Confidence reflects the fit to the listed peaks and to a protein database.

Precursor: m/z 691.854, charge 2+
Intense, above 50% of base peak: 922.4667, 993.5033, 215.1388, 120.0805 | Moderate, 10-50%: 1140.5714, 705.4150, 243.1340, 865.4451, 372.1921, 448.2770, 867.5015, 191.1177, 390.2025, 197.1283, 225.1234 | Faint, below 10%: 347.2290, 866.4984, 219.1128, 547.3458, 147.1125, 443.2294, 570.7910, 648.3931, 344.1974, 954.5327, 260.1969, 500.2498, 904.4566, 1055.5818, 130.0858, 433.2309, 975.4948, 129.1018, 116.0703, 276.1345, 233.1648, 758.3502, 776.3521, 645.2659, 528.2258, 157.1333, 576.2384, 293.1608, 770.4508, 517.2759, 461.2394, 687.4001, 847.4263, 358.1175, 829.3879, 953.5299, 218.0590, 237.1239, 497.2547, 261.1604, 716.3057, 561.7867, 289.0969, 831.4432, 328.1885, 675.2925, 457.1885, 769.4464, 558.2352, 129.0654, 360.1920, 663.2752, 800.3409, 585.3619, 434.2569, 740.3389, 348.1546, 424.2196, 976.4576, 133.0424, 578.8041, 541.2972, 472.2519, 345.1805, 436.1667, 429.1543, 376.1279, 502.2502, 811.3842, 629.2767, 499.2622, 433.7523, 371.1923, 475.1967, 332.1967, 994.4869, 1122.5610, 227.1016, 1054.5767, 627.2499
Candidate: ELFAGC(+57.02)GTVTSIK (confidence 99%)
Mods: carbamidomethylation on C6; Elemental formula: C60H99N15O20S; Theoretical neutral mass: 1381.6912 Da; Bond coverage: 11 of 12; Species: Pisum sativum
Identified fragments:
922.47,y9
993.50,y10
215.14,a2
120.08,F immonium
1140.57,y11
705.42,y7
243.13,b2
865.45,y8
372.19,b3-18
448.28,y4
191.12,internal-FA-28
390.20,b3
225.12,b2-18
347.23,y3
219.11,internal-FA
547.35,y5
147.11,y1
443.23,b4-18
570.79,y11(2+)
648.39,y6
260.20,y2
500.25,b5-18
904.46,y9-18
130.09,y1-17
433.23,y8(2+)
975.49,y10-18
129.10,y1-18
276.13,internal-FAG
233.16,internal-LF-28
461.24,b4
687.40,y7-18
847.43,y8-18
218.06,internal-GC(+57.02)
497.25,y10(2+)
261.16,internal-LF
561.79,y11-18(2+)
289.10,internal-AGC(+57.02)
129.07,internal-AG
424.22,y8-18(2+)
133.04,C(cam) immonium
436.17,internal-FAGC(+57.02)
376.13,internal-GC(+57.02)GT
332.20,internal-LFA
1122.56,y11-18

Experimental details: Taxon: Lathyrus oleraceus. Experimental condition: material: chloroplast membrane fraction; extract: sucrose gradient membrane fraction, in-gel tryptic digest. Digestion was done with trypsin. These spectra were measured on Orbitrap Eclipse.